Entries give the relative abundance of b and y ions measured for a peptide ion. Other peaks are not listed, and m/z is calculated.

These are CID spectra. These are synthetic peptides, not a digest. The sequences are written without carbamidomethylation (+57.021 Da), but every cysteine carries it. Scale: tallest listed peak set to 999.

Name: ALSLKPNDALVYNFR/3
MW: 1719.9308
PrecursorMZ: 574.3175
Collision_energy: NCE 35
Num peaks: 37
175.12 3 y1
185.13 23 b2
218.62 1 y3^2
272.16 6 b3
300.15 15 y4^2
322.19 30 y2
349.68 203 y5^2
385.24 15 b4
406.23 111 y6^2
420.23 29 b8^2
436.23 168 y3
441.75 59 y7^2
455.75 199 b9^2
512.30 608 b10^2
513.34 198 b5
556.28 12 y9^2
561.83 452 b11^2
599.29 999 y4
604.81 8 y10^2
610.39 119 b6
643.36 88 b12^2
668.85 18 y11^2
698.36 591 y5
700.38 62 b13^2
724.44 4 b7
725.40 23 y12^2
768.91 410 y13^2
773.92 17 b14^2
811.45 127 y6
825.45 5 y14^2
839.46 29 b8
882.48 2 y7
910.50 273 b9
997.51 1 y8
1023.58 206 b10
1122.65 15 b11
1208.61 1 y10

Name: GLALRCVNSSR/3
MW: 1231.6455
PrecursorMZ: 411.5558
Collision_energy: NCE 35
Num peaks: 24
171.11 144 b2
175.10 7 y3^2
175.12 7 y1
232.12 10 y4^2
242.15 62 b3
256.17 9 b5^2
262.15 9 y2
281.65 5 y5^2
336.19 12 b6^2
349.18 62 y3
355.23 220 b4
361.67 10 y6^2
385.72 174 b7^2
439.72 72 y7^2
442.74 30 b8^2
463.23 143 y4
486.26 10 b9^2
496.26 295 y8^2
531.78 999 y9^2
562.29 11 y5
588.32 7 y10^2
671.37 5 b6
722.33 6 y6
770.43 6 b7

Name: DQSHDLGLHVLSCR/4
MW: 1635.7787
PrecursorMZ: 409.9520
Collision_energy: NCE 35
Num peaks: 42
168.08 1 y2^2
175.12 2 y1
211.59 3 y3^2
234.60 5 b4^2
244.09 60 b2
268.14 7 y4^2
292.11 14 b5^2
295.50 2 y7^3
314.50 5 y8^3
317.67 22 y5^2
331.12 8 b3
335.15 31 y2
335.16 31 b9^3
348.65 9 b6^2
352.20 5 y9^3
368.18 24 b10^3
377.16 29 b7^2
405.88 1 b11^3
422.18 40 y3
433.70 3 b8^2
436.23 30 y11^3
442.74 13 y7^2
465.24 999 y12^3
468.18 6 b4
471.25 145 y8^2
488.23 10 b13^3
502.23 189 b9^2
507.92 16 y13^3
527.79 42 y9^2
535.27 63 y4
551.77 15 b10^2
583.21 6 b5
585.31 39 y10^2
608.31 1 b11^2
634.33 11 y5
696.29 1 b6
697.35 1 y12^2
753.32 1 b7
761.38 1 y13^2
771.39 1 y6
866.40 3 b8
941.50 1 y8

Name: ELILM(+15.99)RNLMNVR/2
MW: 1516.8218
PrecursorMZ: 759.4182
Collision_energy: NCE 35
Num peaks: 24
243.13 82 b2
274.19 37 y2
356.22 95 b3
386.72 14 b6^2
388.23 39 y3
469.30 38 b4
500.29 16 b8^2
519.27 33 y4
525.27 26 y8^2
581.81 225 y9^2
616.34 16 b5
638.35 41 y10^2
672.36 95 b11^2
694.90 999 y11^2
746.40 25 y6
902.50 51 y7
999.57 7 b8
1049.53 32 y8
1130.61 71 b9
1162.62 13 y9
1244.65 58 b10
1275.70 10 y10
1343.72 224 b11
1388.79 5 y11

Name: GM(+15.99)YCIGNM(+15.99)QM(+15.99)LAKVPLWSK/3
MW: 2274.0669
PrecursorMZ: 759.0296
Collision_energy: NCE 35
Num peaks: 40
205.06 1 b2
234.14 4 y2
267.16 1 y4^2
365.22 12 y6^2
368.13 35 b3
420.22 9 y3
429.27 19 y7^2
521.33 23 y9^2
528.16 51 b4
533.31 25 y4
594.84 31 y10^2
630.36 96 y5
641.24 129 b5
658.87 23 y11^2
698.26 20 b6
729.43 30 y6
732.39 89 y12^2
773.83 8 b13^2
789.41 87 y13^2
812.31 11 b7
817.92 999 y14^2
823.36 23 b14^2
857.52 10 y7
871.89 9 b15^2
874.47 396 y15^2
928.43 14 b16^2
928.56 14 y8
954.48 380 y16^2
959.34 10 b8
1021.47 18 b17^2
1036.01 571 y17^2
1041.65 11 y9
1064.99 8 b18^2
1087.40 3 b9
1188.68 2 y10
1234.44 4 b10
1316.74 2 y11
1347.52 3 b11
1418.56 3 b12
1634.84 1 y14

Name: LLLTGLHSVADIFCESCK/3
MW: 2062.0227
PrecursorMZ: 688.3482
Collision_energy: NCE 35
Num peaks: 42
227.18 82 b2
262.11 8 y4^2
307.14 33 y2
340.26 36 b3
342.13 33 y5^2
394.18 120 y3
415.66 162 y6^2
418.26 17 b8^2
441.31 23 b4
467.79 83 b9^2
472.20 59 y7^2
498.33 11 b5
503.31 45 b10^2
523.22 211 y4
560.82 411 b11^2
565.24 86 y9^2
611.41 24 b6
614.77 66 y10^2
617.36 507 b12^2
658.29 20 y11^2
683.25 109 y5
748.47 8 b7
770.91 118 b14^2
783.36 45 y13^2
811.87 109 y14^2
830.32 612 y6
835.43 53 b15^2
835.50 53 b8
862.39 246 y15^2
878.95 144 b16^2
918.93 999 y16^2
934.57 42 b9
943.40 13 y7
958.97 154 b17^2
975.48 78 y17^2
1005.61 61 b10
1058.43 50 y8
1120.64 179 b11
1129.47 126 y9
1228.53 8 y10
1233.72 90 b12
1380.79 17 b13

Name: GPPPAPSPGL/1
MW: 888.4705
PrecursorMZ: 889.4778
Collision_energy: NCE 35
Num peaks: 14
252.13 2 b3
286.18 114 y3
349.19 7 b4
373.21 8 y4
420.22 102 b5
470.26 184 y5
517.28 25 b6
541.30 18 y6
604.31 208 b7
638.35 46 y7
701.36 13 b8
735.40 999 y8
758.38 67 b9
832.46 46 y9

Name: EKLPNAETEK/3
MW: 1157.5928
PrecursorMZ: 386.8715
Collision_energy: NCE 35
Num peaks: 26
138.58 1 y2^2
147.11 47 y1
186.12 2 b3^2
189.11 32 y3^2
234.64 5 b4^2
253.63 90 y4^2
258.14 22 b2
276.16 54 y2
289.15 322 y5^2
291.67 7 b5^2
327.18 10 b6^2
346.17 12 y6^2
377.20 999 y3
391.71 1 b7^2
442.23 8 b8^2
451.23 37 y8^2
468.28 5 b4
506.25 618 y4
515.28 20 y9^2
577.28 408 y5
582.32 3 b5
653.36 1 b6
691.33 22 y6
782.40 1 b7
788.38 1 y7
883.45 1 b8

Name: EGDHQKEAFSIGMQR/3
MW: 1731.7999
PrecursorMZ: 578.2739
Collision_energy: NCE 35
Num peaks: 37
175.12 40 y1
187.07 41 b2
220.08 4 b4^2
246.12 21 y4^2
284.11 16 b5^2
302.67 47 y5^2
303.18 76 y2
346.18 15 y6^2
348.16 17 b6^2
412.68 41 b7^2
419.72 57 y7^2
434.22 165 y3
439.16 148 b4
448.20 134 b8^2
455.23 23 y8^2
491.24 999 y4
519.76 67 y9^2
521.73 204 b9^2
565.25 203 b10^2
583.80 4 y10^2
604.32 551 y5
621.79 194 b11^2
647.83 70 y11^2
650.30 77 b12^2
691.36 489 y6
695.31 104 b6
715.82 19 b13^2
716.36 161 y12^2
773.88 34 y13^2
779.85 33 b14^2
802.39 30 y14^2
824.35 40 b7
838.42 212 y7
895.39 65 b8
909.46 87 y8
1042.46 22 b9
1129.49 8 b10

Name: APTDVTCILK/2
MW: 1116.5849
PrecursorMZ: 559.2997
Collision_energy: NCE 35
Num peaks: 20
169.10 29 b2
260.20 44 y2
270.14 38 b3
317.68 3 y5^2
367.22 27 y6^2
373.28 29 y3
385.17 101 b4
475.25 174 y8^2
484.24 120 b5
523.78 999 y9^2
533.31 99 y4
585.29 25 b6
634.36 356 y5
733.43 235 y6
745.32 38 b7
848.45 246 y7
858.40 47 b8
949.50 355 y8
971.49 69 b9
1046.56 10 y9

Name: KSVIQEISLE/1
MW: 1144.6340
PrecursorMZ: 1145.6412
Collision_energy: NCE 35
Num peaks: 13
348.18 5 y3
428.29 103 b4
461.26 23 y4
556.35 190 b5
590.30 29 y5
685.39 414 b6
718.36 82 y6
798.47 999 b7
831.45 47 y7
885.50 414 b8
930.51 5 y8
998.59 843 b9
1017.55 152 y9

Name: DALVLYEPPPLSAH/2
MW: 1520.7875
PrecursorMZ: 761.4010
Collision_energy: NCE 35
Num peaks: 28
227.11 3 y2
300.16 56 b3
314.15 18 y3
359.70 2 y7^2
399.22 100 b4
424.22 1 y8^2
427.23 3 y4
505.75 9 y9^2
512.31 122 b5
524.28 7 y5
562.29 10 y10^2
621.34 30 y6
668.37 6 y12^2
675.37 159 b6
703.89 5 y13^2
718.39 999 y7
804.41 582 b7
847.43 177 y8
901.47 19 b8
998.52 4 b9
1010.49 267 y9
1095.57 1 b10
1123.58 177 y10
1208.66 35 b11
1222.65 15 y11
1295.69 4 b12
1335.73 1 y12
1366.73 4 b13

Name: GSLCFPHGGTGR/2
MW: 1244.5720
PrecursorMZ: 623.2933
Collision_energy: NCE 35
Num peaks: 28
175.12 1 y1
232.14 16 y2
258.14 18 b3
292.65 37 y6^2
333.19 18 y3
341.17 33 y7^2
390.21 58 y4
400.18 25 b7^2
414.71 22 y8^2
418.18 38 b4
447.23 208 y5
457.20 22 b9^2
494.72 191 y9^2
536.24 19 b11^2
551.27 177 y10^2
565.24 61 b5
584.29 105 y6
594.78 47 y11^2
662.30 9 b6
681.34 999 y7
799.36 104 b7
828.41 301 y8
856.38 42 b8
913.40 16 b9
988.44 123 y9
1014.45 26 b10
1071.47 17 b11
1101.53 5 y10